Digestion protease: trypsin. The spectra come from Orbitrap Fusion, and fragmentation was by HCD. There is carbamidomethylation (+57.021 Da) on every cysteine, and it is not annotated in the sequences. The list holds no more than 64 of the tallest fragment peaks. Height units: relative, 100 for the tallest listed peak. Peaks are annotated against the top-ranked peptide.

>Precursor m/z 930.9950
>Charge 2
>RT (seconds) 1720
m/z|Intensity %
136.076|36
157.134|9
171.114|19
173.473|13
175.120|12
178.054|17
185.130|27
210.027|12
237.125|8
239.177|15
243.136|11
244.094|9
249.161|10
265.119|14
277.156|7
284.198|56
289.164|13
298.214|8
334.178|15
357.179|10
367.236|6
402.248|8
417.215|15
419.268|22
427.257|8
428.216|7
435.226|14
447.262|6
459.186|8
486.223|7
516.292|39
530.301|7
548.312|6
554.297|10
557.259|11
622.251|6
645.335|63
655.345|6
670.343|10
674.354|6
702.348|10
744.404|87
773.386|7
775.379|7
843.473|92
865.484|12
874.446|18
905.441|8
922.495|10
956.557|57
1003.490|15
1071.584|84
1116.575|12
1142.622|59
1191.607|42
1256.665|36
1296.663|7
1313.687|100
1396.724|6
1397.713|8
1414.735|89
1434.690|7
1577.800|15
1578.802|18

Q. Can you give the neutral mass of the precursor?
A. 1859.975 Da, obtained as 2 × (m/z − 1.00728).

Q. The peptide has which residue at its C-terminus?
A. Arginine, R.

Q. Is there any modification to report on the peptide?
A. No modification to report.

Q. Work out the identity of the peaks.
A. 1313.687 = y12, 843.473 = y7, 1414.735 = y13, 744.404 = y6, 1071.584 = y9, 645.335 = y5, 1142.622 = y10, 956.557 = y8, 284.198 = b3, 516.292 = y4, 136.076 = imm Y, 1256.665 = y11, 419.268 = a4, 171.114 = b2, 1578.802 = y14 M+1, 1577.800 = y14, 334.178 = internal GLY, 265.119 = internal YT, 435.226 = internal GLYT, 289.164 = y2, 175.120 = y1, 702.348 = b7-17, 922.495 = precursor-17^2, 357.179 = internal ENL, 249.161 = internal LY-28, 244.094 = internal EN, 402.248 = y3, 237.125 = internal YT-28, 1397.713 = y13-17, 905.441 = b9, 427.257 = internal DIVV, 530.301 = b5-18, 773.386 = b8-17, 277.156 = internal LY, 1296.663 = y12-17, 1396.724 = y13-18, 548.312 = b5, 447.262 = b4

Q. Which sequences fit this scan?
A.
1. IGLYTGNADIVVENLNR, 0.99

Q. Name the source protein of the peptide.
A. Uncharacterized protein (KsCSTR_41600, Q1PXL4, Kuenenia stuttgartiensis), residues 133 to 149 (other genes whose proteins hold it: 1).

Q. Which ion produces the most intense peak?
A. m/z 1313.687 = y12; the last 12 residues (GNADIVVENLNR), charge 1+.